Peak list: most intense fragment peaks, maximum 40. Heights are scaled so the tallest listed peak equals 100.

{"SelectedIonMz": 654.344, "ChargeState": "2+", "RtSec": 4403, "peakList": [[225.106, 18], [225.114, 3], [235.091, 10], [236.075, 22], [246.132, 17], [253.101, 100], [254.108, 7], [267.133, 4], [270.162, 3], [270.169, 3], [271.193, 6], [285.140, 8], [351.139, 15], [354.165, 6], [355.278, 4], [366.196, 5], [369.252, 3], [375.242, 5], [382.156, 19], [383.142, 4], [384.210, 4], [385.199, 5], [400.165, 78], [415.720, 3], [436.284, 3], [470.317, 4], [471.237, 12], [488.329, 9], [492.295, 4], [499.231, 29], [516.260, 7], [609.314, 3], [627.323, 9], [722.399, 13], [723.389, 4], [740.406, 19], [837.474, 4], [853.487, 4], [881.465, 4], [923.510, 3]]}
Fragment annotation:
* 400.165 = b3
* 499.231 = b4
* 627.323 = b5
* 740.406 = b6
* 853.487 = b7
* 382.156 = b3-H2O
* 609.314 = b5-H2O
* 722.399 = b6-H2O
* 723.389 = b6-NH3
* 923.510 = b8-NH3
* 471.237 = a4
Candidate: DHFVKLISWY [99%]
Modifications: none
Share of listed intensity explained: 40%
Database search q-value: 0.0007
Neutral mass: 1306.673 Da
Order not shown by the fragments: D1-F3, S8-Y10

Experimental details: Sample conditions: organism: adeno-associated virus (recombinant vector); strain: AAV serotype 5; material: purified recombinant AAV vector preparation. The peptides come from proteins digested with Asp-N. Acquired on timsTOF fleX MALDI-2.